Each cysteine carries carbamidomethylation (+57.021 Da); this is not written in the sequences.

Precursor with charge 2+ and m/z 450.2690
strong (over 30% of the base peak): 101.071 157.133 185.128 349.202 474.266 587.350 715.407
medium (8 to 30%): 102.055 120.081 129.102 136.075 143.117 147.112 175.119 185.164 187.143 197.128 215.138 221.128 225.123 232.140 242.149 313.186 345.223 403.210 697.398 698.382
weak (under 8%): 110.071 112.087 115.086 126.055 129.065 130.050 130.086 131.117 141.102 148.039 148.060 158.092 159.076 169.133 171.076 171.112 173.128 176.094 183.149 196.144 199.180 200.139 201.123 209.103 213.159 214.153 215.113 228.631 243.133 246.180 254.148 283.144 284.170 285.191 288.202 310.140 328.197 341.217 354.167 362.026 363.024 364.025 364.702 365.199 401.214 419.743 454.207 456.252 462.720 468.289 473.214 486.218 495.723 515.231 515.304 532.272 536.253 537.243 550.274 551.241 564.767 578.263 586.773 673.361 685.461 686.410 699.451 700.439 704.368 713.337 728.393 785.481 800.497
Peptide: ALQIELGR - secure
Elemental formula: C39H70N12O12 | Monoisotopic mass: 898.5236 Da | Matched intensity: 63% | Bonds covered: 6 of 7 | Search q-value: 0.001 | Measured neutral mass: 898.523 Da | Stretches of unproven order: A1-L2
Explained peaks: 101.071 imm Q | 102.055 imm E | 112.087 imm R-NH3 | 143.117 internal LG-CO | 157.133 a2 | 158.092 y1-NH3 | 171.112 internal LG | 175.119 y1 | 185.128 b2 | 214.153 internal LQ-CO | 215.113 y2-NH3 | 215.138 internal IE-CO | 225.123 internal IE-H2O | 228.631 y4-H2O^2 | 232.140 y2 | 242.149 internal LQ | 243.133 internal IE | 285.191 a3 | 313.186 b3 | 328.197 y3-NH3 | 345.223 y3 | 349.202 y6-H2O^2 | 456.252 y4-H2O | 474.266 y4 | 587.350 y5 | 697.398 y6-H2O | 698.382 y6-NH3 | 715.407 y6

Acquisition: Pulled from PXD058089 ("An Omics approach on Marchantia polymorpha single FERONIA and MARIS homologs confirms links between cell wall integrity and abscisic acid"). The sample analysed here came from Marchantia polymorpha. Sample details: run type: fraction series; material: thallus with rhizoids; pooled conditions: Tak-1, Tak-2, Mpfer-1, Mpmri-1; extract: strong cation exchange fractionation; fraction: SCX fraction 7. The digest was prepared with trypsin. Spectra from Q Exactive Plus, fragmentation method HCD.